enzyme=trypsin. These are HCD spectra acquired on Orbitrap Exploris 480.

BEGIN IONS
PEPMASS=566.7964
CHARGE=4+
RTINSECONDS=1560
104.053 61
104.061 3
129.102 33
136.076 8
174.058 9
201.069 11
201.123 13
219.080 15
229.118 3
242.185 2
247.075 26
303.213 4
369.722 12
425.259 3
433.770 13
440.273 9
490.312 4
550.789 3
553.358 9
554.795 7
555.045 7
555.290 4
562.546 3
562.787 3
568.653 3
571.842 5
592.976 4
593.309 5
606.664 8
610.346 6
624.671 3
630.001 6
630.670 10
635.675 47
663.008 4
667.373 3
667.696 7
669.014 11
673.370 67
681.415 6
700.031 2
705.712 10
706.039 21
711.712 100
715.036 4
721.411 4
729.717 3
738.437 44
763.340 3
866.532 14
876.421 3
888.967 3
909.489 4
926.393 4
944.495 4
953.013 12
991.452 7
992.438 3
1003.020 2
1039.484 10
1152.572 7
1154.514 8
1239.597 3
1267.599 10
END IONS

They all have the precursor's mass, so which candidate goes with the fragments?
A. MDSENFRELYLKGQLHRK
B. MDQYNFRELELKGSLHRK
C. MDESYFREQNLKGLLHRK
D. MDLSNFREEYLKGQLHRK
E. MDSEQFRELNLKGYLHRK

Which one? D, MDLSNFREEYLKGQLHRK. b and y ions matched to peaks: 13 for A, 6 for B, 6 for C, 18 for D and 6 for E.

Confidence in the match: very strong
Peaks accounted for: 711.712 = y17^3+; 673.370 = y16^3+; 104.053 = imm(M); 635.675 = y15^3+; 738.437 = y6; 129.102 = y1-H2O; 247.075 = b2; 219.080 = a2; 866.532 = y7; 433.770 = y7^2+; 201.123 = LS internal; 953.013 = y15^2+; 369.722 = y6^2+; 553.358 = y4; 440.273 = y3; 606.664 = y14^3+; 136.076 = imm(Y); 681.415 = y5; 571.842 = y9^2+; 721.411 = y6-NH3; 490.312 = y8^2+; 944.495 = y15-NH3^2+; 303.213 = y2; 909.489 = y14^2+; 568.653 = y13^3+; 229.118 = DL internal; 425.259 = y7-NH3^2+; 242.185 = LK internal